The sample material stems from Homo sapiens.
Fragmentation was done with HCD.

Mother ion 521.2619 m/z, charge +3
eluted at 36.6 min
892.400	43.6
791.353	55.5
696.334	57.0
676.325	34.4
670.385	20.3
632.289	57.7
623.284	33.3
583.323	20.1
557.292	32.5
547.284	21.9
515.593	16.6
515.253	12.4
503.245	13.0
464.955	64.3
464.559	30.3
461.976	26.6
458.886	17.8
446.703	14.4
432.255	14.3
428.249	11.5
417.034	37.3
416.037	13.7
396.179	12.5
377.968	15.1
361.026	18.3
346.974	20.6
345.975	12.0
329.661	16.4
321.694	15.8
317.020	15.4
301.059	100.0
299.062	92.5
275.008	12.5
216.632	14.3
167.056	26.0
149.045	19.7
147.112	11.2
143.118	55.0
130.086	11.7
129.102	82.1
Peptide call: GLKEELTDEDREK, 99%
Modifications: none
Monoisotopic mass: 1560.7631 Da
Mass error: +0.5 ppm
Cleavages seen: 10 of 12
Taxon: Homo sapiens
Measured neutral mass: 1560.764 Da
Residues the ladder does not order: G1-L2, R11-E12
Matched peaks: 147.11 y1, 432.26 y3, 216.63 y3²⁺, 547.28 y4, 676.33 y5, 791.35 y6, 396.18 y6²⁺, 892.40 y7, 446.70 y7²⁺, 503.25 y8²⁺, 632.29 y10²⁺, 696.33 y11²⁺, 464.56 y11³⁺, 428.25 b4, 557.29 b5, 129.10 y1-H2O, 130.09 y1-NH3, 329.66 y5-H2O²⁺, 623.28 y10-H2O²⁺, 143.12 a2, 515.25 p-H2O³⁺